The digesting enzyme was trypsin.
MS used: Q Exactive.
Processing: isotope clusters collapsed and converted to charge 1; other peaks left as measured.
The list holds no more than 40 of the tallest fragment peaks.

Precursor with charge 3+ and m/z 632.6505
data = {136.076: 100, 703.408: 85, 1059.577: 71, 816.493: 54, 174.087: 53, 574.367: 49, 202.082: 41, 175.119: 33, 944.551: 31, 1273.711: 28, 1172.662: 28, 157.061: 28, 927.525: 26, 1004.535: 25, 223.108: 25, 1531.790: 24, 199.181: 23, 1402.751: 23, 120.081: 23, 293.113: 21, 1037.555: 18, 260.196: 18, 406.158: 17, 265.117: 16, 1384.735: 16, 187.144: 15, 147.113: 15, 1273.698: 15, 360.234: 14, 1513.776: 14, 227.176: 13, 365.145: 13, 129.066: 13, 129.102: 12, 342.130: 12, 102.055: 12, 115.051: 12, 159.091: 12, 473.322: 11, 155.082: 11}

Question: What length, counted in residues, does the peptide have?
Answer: It has 15 residues.

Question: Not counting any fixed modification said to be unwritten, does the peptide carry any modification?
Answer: The answer is yes: carbamidomethylation on K14.

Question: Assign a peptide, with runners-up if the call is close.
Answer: NSYEETLDQLETLK[Carbamidomethyl]R
Certainty: 90%

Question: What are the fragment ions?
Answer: 102.06 is immonium E, 136.08 is immonium Y, 174.09 is a2, 175.12 is y1, 202.08 is b2, 265.12 is internal YE-CO, 293.11 is internal YE, 360.23 is y2, 365.15 is b3, 473.32 is y3, 574.37 is y4, 703.41 is y5, 816.49 is y6, 927.53 is y7-NH3, 944.55 is y7, 1059.58 is y8, 1172.66 is y9, 1273.71 is y10, 1384.74 is y11-H2O, 1402.75 is y11, 1513.78 is y12-H2O, 1531.79 is y12

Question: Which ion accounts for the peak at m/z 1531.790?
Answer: At m/z 1531.790: y12, corresponding to the last 12 residues (EETLDQLETLKR), charge 1+.

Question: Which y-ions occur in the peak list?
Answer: y1, y2, y3, y4, y5, y6, y7, y8, y9, y10, y11 and y12.